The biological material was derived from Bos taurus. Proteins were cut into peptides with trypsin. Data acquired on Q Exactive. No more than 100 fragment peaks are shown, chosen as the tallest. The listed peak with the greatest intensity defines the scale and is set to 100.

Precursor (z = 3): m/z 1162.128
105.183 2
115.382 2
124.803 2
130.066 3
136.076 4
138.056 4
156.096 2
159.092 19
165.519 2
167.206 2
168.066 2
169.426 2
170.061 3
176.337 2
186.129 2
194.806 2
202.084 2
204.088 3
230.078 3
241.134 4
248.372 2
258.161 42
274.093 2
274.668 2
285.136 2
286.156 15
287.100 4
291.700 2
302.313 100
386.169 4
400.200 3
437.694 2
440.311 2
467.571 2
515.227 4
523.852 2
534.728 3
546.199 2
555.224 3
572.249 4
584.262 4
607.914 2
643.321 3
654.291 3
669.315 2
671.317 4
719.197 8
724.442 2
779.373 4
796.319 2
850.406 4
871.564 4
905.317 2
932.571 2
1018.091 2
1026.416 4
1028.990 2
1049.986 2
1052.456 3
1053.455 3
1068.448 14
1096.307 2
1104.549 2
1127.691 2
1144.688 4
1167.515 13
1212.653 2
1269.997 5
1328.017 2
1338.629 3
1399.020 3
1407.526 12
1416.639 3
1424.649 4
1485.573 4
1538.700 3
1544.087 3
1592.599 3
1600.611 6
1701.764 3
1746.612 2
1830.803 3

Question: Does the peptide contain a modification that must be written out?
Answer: Yes, report carbamidomethylation on C7, carbamidomethylation on C9, carbamidomethylation on C10, carbamidomethylation on C22 and carbamidomethylation on C26.

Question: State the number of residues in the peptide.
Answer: Number of residues: 29.

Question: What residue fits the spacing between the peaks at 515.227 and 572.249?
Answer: The difference is 57.022, which corresponds to glycine (G), residue mass 57.021.

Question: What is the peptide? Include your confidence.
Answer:
1. WVNDGVC(+57.02)DC(+57.02)C(+57.02)DGTDEYNSGIVC(+57.02)ENTC(+57.02)KEK [0.99]

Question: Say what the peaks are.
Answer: 779.373 = y6 | 1068.448 = y8 | 534.728 = y8 2+ | 1167.515 = y9 | 584.262 = y9 2+ | 669.315 = y11 2+ | 1424.649 = y12 | 1538.700 = y13 | 1701.764 = y14 | 1830.803 = y15 | 1052.456 = y18 2+ | 1269.997 = y21 2+ | 1407.526 = y23 2+ | 1485.573 = y25 2+ | 286.156 = b2 | 400.200 = b3 | 515.227 = b4 | 572.249 = b5 | 671.317 = b6 | 1399.020 = y23-NH3 2+ | 555.224 = b5-NH3 | 654.291 = b6-NH3 | 258.161 = a2 | 643.321 = a6 | 202.084 = int. NS | 230.078 = int. ND | 287.100 = int. NDG | 386.169 = int. VNDG | 136.076 = Imm-Y | 159.092 = Imm-W

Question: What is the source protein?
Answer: Glucosidase 2 subunit beta (PRKCSH, Q28034), residues 90 to 118.

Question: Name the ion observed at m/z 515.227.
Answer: m/z 515.227 represents b4, namely the first 4 residues (WVND), charge 1+.